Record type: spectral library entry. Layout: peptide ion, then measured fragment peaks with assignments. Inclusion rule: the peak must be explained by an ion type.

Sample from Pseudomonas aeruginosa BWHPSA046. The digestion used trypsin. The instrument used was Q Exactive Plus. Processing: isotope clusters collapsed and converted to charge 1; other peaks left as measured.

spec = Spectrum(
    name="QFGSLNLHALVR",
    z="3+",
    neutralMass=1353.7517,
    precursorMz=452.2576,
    peakList=[(101.071, 21, "a1"), (110.071, 57, "immonium H"), (120.081, 100, "immonium F"), (158.093, 11, "y1-NH3"), (175.119, 72, "y1"), (248.139, 9, "a2"), (259.108, 13, "b2-NH3"), (298.187, 25, "y5 2+"), (387.272, 14, "y3"), (411.750, 17, "y7 2+"), (458.307, 63, "y4"), (468.291, 17, "y8 2+"), (595.369, 50, "y5"), (629.303, 15, "b6-H2O"), (708.454, 20, "y6"), (822.495, 10, "y7"), (1022.609, 19, "y9"), (1061.609, 28, "y10-H2O"), (1079.636, 42, "y10")]
)
Est. probability: 0.99

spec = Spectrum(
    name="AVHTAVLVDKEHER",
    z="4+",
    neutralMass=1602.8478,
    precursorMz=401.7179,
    peakList=[(143.118, 11, "a2"), (158.092, 8, "y1-NH3"), (171.114, 8, "b2"), (175.119, 100, "y1"), (304.162, 11, "y2"), (338.181, 21, "VHT internal"), (441.221, 26, "y3"), (462.243, 40, "b5-H2O"), (480.255, 19, "b5"), (562.804, 8, "y9 2+"), (570.263, 30, "y4"), (579.326, 32, "b6"), (698.362, 52, "y5"), (813.385, 88, "y6"), (912.454, 60, "y7"), (1025.537, 49, "y8")]
)
Est. probability: 0.99

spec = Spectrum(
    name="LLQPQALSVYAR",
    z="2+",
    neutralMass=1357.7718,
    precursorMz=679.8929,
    peakList=[(157.133, 6, "AL-CO internal"), (175.119, 6, "y1"), (185.129, 3, "AL internal"), (199.180, 15, "a2"), (226.119, 3, "QP internal"), (227.175, 10, "b2"), (242.151, 4, "LQ internal"), (246.157, 1, "y2"), (297.157, 2, "PQA internal"), (355.236, 4, "b3"), (409.223, 2, "y3"), (410.240, 1, "PQAL internal"), (494.270, 1, "y9-NH3 2+"), (508.285, 1, "y4"), (595.323, 9, "y5"), (708.408, 5, "y6"), (779.440, 6, "y7"), (907.504, 2, "y8"), (987.530, 1, "y9-NH3"), (1004.551, 100, "y9"), (1114.601, 17, "y10-H2O"), (1132.604, 5, "y10")]
)
Est. probability: 0.99

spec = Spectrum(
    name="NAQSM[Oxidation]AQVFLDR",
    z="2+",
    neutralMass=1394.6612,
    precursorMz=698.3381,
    peakList=[(101.071, 72, "immonium Q"), (120.081, 19, "immonium F"), (158.092, 56, "a2"), (175.119, 82, "y1"), (186.087, 48, "b2"), (273.119, 20, "y2-NH3"), (290.145, 23, "y2"), (297.118, 17, "b3-NH3"), (314.145, 44, "b3"), (403.229, 34, "y3"), (550.297, 70, "y4"), (596.791, 33, "y10-H2O 2+"), (649.369, 50, "y5"), (777.424, 33, "y6"), (848.461, 89, "y7"), (931.499, 19, "y8-CH4SO"), (995.492, 38, "y8"), (1018.525, 89, "y9-CH4SO"), (1082.528, 100, "y9"), (1146.585, 12, "y10-CH4SO")]
)
Est. probability: 0.99

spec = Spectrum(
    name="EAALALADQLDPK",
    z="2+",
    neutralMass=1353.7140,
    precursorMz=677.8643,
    peakList=[(101.071, 30, "immonium Q"), (102.056, 14, "a1"), (129.102, 27, "y1-H2O"), (130.087, 13, "y1-NH3"), (147.113, 27, "y1"), (157.134, 26, "AL-CO internal"), (173.093, 21, "a2"), (185.128, 28, "AL internal"), (201.087, 51, "b2"), (226.155, 11, "y2-H2O"), (244.165, 100, "y2"), (254.113, 13, "b3-H2O"), (256.166, 22, "AAL internal"), (272.123, 73, "b3"), (367.196, 42, "b4-H2O"), (385.209, 17, "b4"), (438.235, 22, "b5-H2O"), (456.247, 17, "b5"), (472.280, 14, "y4"), (600.335, 13, "y5"), (715.361, 26, "y6"), (786.400, 83, "y7"), (899.480, 95, "y8"), (970.520, 94, "y9"), (1083.589, 21, "y10"), (1154.630, 11, "y11")]
)
Est. probability: 0.99